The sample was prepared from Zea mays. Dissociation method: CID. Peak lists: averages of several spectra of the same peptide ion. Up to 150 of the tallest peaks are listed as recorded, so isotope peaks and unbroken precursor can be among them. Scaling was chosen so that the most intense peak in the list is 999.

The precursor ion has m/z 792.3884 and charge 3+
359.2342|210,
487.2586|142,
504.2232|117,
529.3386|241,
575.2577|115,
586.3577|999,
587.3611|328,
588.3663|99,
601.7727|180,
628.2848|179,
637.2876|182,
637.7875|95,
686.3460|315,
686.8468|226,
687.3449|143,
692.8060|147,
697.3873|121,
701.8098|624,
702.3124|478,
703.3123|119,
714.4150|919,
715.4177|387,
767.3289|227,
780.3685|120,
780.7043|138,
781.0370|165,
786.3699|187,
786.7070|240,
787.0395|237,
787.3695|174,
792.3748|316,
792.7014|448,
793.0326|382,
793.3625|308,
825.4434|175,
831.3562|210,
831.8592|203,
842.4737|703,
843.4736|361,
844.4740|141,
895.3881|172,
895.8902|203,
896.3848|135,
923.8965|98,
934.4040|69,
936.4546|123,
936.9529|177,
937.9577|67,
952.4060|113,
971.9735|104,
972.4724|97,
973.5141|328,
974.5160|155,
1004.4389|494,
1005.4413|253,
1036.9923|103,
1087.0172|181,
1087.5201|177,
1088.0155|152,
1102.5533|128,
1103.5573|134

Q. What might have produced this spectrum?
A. TTTEAADKDAPTAEMQQGGIAIR
ID confidence: high
Competing matches: n/a

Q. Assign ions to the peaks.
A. y3 at 359.23; y9^2+ at 487.26; b5 at 504.22; y5 at 529.34; b6 at 575.26; y6 at 586.36; y6 13C at 587.36; y6 13C2 at 588.37; b12^2+ at 601.77; b13-H2O^2+ at 628.28; b13^2+ at 637.29; b13^2+ 13C at 637.79; y13^2+ at 686.35; y13^2+ 13C at 686.85; y13^2+ 13C2 at 687.34; b14-H2O^2+ at 692.81; y7-NH3 at 697.39; b14^2+ at 701.81; b14^2+ 13C at 702.31; y7 at 714.42; y7 13C at 715.42; b15^2+ at 767.33; precursor-H2O^3+ at 786.37; precursor-H2O^3+ 13C at 786.71; precursor-H2O^3+ 13C2 at 787.04; precursor-H2O^3+ 13C3 at 787.37; precursor^3+ at 792.37; precursor^3+ 13C at 792.70; precursor^3+ 13C2 at 793.03; precursor^3+ 13C3 at 793.36; y8-NH3 at 825.44; b16^2+ at 831.36; b16^2+ 13C at 831.86; y8 at 842.47; y8 13C at 843.47; y8 13C2 at 844.47; b17^2+ at 895.39; b17^2+ 13C at 895.89; b17^2+ 13C2 at 896.38; b18^2+ at 923.90; y18^2+ at 936.45; y18^2+ 13C at 936.95; b19^2+ at 952.41; y19^2+ at 971.97; y19^2+ 13C at 972.47; y9 at 973.51; y9 13C at 974.52; b10 at 1004.44; b10 13C at 1005.44; y21^2+ at 1087.02; y21^2+ 13C at 1087.52; y21^2+ 13C2 at 1088.02; y10 at 1102.55; y10 13C at 1103.56